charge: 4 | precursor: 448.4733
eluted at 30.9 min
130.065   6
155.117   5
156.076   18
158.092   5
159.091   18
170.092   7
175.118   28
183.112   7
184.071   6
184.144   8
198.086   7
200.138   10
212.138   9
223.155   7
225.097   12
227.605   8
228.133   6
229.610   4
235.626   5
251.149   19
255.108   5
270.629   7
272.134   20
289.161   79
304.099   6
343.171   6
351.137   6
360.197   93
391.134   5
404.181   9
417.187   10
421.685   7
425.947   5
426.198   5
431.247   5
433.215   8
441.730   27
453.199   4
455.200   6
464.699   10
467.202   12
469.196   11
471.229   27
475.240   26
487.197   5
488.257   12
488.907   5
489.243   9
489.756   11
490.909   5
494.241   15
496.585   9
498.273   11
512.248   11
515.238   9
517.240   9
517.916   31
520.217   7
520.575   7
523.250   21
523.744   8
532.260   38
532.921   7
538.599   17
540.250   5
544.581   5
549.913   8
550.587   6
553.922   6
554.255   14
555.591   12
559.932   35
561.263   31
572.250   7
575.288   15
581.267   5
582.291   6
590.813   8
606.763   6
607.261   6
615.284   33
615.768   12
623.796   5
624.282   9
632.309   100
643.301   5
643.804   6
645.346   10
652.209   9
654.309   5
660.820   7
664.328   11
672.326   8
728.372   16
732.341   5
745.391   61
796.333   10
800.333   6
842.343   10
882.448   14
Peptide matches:
1) [+27.9949]-LNSHMNALHLGSQANR (more likely than not)
2) LNS[+27.9949]HMNALHLGSQANR (less likely)
The doubt is over which residue is modified.
Source protein: Glucose-6-phosphate 1-dehydrogenase (G6PD, P11413) | Position in protein: 121-136 | Species: Homo sapiens | Measured neutral mass: 1789.864 Da
Peak annotations, assuming the first: 158.092: y1-NH3+ | 175.118: y1+ | 223.155: int. LH-CO | 225.097: int. SH | 228.133: a2+ | 251.149: int. LH | 272.134: y2-NH3+ | 289.161: y2+ | 343.171: y3-NH3+ | 360.197: y3+ | 433.215: y8-NH3++ | 441.730: y8++ | 471.229: y4-NH3+ | 488.257: y4+ | 489.756: y9-NH3++ | 498.273: y9++ | 515.238: b9-NH3++ | 523.744: b9++ | 575.288: y5+ | 582.291: y11-NH3++ | 590.813: y11++ | 615.284: y6-NH3+ | 632.309: y6+ | 643.301: b12-H2O++ | 643.804: b12-NH3++ | 728.372: y7-NH3+ | 745.391: y7+ | 796.333: b7+ | 882.448: y8+

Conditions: Sample organism: Homo sapiens. Recorded for this sample: strain: HEK293T; material: immunoprecipitated Flag-tagged G6PD (gel band); extract: anti-Flag immunoprecipitation, in-gel tryptic digest. Proteins were digested with trypsin. Spectra were recorded on Q Exactive using HCD fragmentation.